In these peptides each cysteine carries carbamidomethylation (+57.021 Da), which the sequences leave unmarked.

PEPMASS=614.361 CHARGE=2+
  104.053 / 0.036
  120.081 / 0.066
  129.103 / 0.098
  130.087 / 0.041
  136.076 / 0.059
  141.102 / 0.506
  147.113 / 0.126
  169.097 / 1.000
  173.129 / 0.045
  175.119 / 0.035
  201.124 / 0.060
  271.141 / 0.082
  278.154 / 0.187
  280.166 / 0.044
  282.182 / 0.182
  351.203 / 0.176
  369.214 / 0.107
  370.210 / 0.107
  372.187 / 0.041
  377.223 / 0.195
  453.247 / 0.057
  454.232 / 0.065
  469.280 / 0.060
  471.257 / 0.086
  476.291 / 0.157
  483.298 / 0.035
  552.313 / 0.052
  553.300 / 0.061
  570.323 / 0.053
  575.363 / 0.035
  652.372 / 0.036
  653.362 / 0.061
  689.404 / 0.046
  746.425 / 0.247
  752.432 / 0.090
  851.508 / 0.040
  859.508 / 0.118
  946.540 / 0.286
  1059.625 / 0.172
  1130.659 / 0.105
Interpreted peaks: 147.113 [y1], 278.154 [y2], 377.223 [y3], 476.291 [y4], 575.363 [y5], 689.404 [y6], 746.425 [y7], 859.508 [y8], 946.540 [y9], 1059.625 [y10], 1130.659 [y11], 169.097 [b2], 282.182 [b3], 369.214 [b4], 653.362 [b7], 752.432 [b8], 851.508 [b9], 129.103 [y1-18], 130.087 [y1-17], 351.203 [b4-18], 141.102 [a2], 173.129 [internal LS-28], 201.124 [internal LS], 271.141 [internal GNV], 370.210 [internal GNVV], 372.187 [internal SLGN], 104.053 [M immonium]
Interpretation: PALSLGNVVVMK, confident
Calculated monoisotopic mass: 1226.7057 Da
Share of listed intensity explained: 86%
Measured neutral mass: 1226.707 Da
Peptide ends: one end was not made by the enzyme

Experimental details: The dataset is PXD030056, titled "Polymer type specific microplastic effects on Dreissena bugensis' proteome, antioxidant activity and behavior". The specimen is from Dreissena rostriformis bugensis. Digestion protease: trypsin. Source instrument: Q Exactive HF-X.